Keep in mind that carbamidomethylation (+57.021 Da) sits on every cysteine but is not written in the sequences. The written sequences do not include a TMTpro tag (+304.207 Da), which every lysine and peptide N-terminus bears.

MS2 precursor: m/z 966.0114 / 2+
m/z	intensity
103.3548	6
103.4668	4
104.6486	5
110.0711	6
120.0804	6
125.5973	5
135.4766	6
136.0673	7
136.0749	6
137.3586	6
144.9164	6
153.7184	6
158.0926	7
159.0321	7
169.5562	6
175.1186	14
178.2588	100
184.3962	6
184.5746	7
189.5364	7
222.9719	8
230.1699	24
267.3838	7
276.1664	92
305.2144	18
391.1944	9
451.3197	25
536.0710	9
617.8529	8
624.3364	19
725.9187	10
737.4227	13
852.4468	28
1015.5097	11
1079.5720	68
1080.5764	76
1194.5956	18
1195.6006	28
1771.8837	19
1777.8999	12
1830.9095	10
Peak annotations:
ion	m/z
y1 +R	175.1186
y2 +T	276.1664
y3 +D	391.1944
y9	1079.5720
y10 +N(+0.98)	1194.5956
b3 +STM	624.3364
b4 +I	737.4227
b5 +N(+0.98)	852.4468
b6 +Y	1015.5097
y1-NH3	158.0926
imm(Y)	136.0749
tag ion	305.2144
y9 iso1	1080.5764
First choice: STMIN(+0.98)YLLGLEDTR
Certainty: confident
Elemental formula: C78[13C]7H140N18[15N]2O28S | Calculated mass: 1930.0042 Da | Precursor error: +2.1 ppm | Explained intensity: 52% | Bonds covered: 7 of 13 | Species: Mus musculus

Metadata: The specimen is from Mus musculus. Conditions of this sample: material: heart. Digested with trypsin. Spectra were recorded on Orbitrap Fusion Lumos using HCD fragmentation.